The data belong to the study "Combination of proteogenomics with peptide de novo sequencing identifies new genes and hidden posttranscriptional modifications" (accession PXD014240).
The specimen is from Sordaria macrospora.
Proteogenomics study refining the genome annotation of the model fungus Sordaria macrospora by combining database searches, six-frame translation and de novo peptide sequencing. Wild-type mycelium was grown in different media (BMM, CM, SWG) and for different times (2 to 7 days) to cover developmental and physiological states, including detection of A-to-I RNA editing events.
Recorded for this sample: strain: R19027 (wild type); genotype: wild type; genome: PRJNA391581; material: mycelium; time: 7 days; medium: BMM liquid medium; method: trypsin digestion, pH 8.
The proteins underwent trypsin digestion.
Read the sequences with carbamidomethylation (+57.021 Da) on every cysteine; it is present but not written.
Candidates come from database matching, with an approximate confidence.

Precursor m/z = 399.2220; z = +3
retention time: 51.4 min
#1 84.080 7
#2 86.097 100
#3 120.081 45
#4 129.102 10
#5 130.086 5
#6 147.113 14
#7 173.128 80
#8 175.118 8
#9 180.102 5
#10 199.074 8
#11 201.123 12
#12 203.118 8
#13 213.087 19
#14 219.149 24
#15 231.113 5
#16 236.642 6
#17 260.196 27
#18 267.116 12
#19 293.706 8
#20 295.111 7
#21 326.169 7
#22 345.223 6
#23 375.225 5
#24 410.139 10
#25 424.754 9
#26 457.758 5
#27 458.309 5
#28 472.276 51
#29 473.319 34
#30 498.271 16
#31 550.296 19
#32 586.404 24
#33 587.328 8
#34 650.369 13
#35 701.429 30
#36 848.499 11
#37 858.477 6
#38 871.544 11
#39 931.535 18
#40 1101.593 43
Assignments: 86.097 [immonium L/I], 173.128 [a2], 120.081 [immonium F], 473.319 [y4], 701.429 [y6], 586.404 [y5], 931.535 [y8-CH4SO], 498.271 [y8 2+], 147.113 [y1], 267.116 [M[+15.9949]F-CO internal], 201.123 [b2], 848.499 [y7], 129.102 [y1-H2O], 410.139 [M[+15.9949]FD internal], 424.754 [y7 2+], 293.706 [y5 2+], 295.111 [M[+15.9949]F internal], 84.080 [immonium K-NH3], 130.086 [y1-NH3]
Shortlist:
1. SLM[+15.9949]FDLGLRK: 99%
PTMs: oxidation on M3 | Chemical formula: C53H90N14O15S | Precursor error: +0.9 ppm | Intensity explained: 61% | Backbone bonds with an ion: 6 of 9 | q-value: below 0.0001 | Organism: Sordaria macrospora